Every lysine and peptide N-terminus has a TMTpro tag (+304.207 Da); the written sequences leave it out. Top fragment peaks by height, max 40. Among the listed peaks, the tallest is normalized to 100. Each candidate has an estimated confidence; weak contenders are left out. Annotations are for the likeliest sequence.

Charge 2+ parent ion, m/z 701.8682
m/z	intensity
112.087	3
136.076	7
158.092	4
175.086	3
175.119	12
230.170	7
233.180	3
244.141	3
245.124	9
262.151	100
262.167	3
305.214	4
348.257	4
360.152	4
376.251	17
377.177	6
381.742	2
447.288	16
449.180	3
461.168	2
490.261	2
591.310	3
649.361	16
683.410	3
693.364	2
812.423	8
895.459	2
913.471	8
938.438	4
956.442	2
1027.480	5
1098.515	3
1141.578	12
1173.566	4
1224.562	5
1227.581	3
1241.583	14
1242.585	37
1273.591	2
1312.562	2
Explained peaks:
175.119  y1
262.151  y2
377.177  y3
490.261  y4
591.310  y5
956.442  y7
1027.480  y8
376.251  b1
447.288  b2
649.361  b3
812.423  b4
913.471  b5
1141.578  b7
158.092  y1-NH3
244.141  y2-H2O
245.124  y2-NH3
360.152  y3-NH3
938.438  y7-H2O
895.459  b5-H2O
348.257  a1
112.087  immonium R-NH3
136.076  immonium Y
305.214  cleaved tag
Candidates:
- AAW[Oxidation]YTIDSR	0.90
Formula: C57[13C]7H96N14[15N]2O19; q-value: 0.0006; Protein: Titin (Ttn, A2ASS6); Taxon: Mus musculus; Measured neutral mass: 1401.722 Da

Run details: Organism of origin: Mus musculus. Recorded for this sample: strain: C57BL/6J; genotype: wild type; mixed in run: ages 6, 15, 24 and 30 months. Proteins were subjected to digestion with trypsin. Spectrometer: Orbitrap Fusion Lumos.